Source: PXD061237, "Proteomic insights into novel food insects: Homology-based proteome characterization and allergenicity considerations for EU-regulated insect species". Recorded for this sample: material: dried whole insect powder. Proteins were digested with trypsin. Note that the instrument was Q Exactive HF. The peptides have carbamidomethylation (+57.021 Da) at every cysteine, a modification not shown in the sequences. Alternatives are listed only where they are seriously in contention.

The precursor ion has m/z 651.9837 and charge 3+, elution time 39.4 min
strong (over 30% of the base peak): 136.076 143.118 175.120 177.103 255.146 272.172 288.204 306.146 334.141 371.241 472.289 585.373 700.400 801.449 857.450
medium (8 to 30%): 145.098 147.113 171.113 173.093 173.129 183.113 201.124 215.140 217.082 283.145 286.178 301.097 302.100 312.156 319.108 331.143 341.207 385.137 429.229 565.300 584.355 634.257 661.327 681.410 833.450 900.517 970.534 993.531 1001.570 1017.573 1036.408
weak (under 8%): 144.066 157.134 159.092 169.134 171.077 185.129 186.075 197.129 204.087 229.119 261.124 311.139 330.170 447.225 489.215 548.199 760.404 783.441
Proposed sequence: GLCGTYDGETVTDLTVPR (very strong)
Modified residues: only the fixed ones | Elemental formula: C82H132N22O31S | Theoretical neutral mass: 1952.9150 Da | Precursor mass error: +7.3 ppm | Matched intensity: 56% | Backbone bonds with an ion: 12 of 17 | Precursor neutral mass: 1952.929 Da
Peak assignments: 175.120 (y1), 272.172 (y2), 371.241 (y3), 472.289 (y4), 585.373 (y5), 700.400 (y6), 801.449 (y7), 900.517 (y8), 1001.570 (y9), 171.113 (b2), 331.143 (b3), 489.215 (b5), 255.146 (y2-NH3), 783.441 (y7-H2O), 1036.408 (b10-H2O), 143.118 (a2), 169.134 (internal-VP-CO), 173.129 (internal-TV-CO), 183.113 (internal-TV-H2O), 197.129 (internal-VP), 201.124 (internal-TV), 215.140 (internal-LT), 217.082 (internal-TD), 229.119 (internal-DL), 301.097 (internal-CGT-H2O), 302.100 (internal-DGE), 312.156 (internal-ETV-H2O), 319.108 (internal-CGT), 330.170 (internal-ETV), 136.076 (imm Y)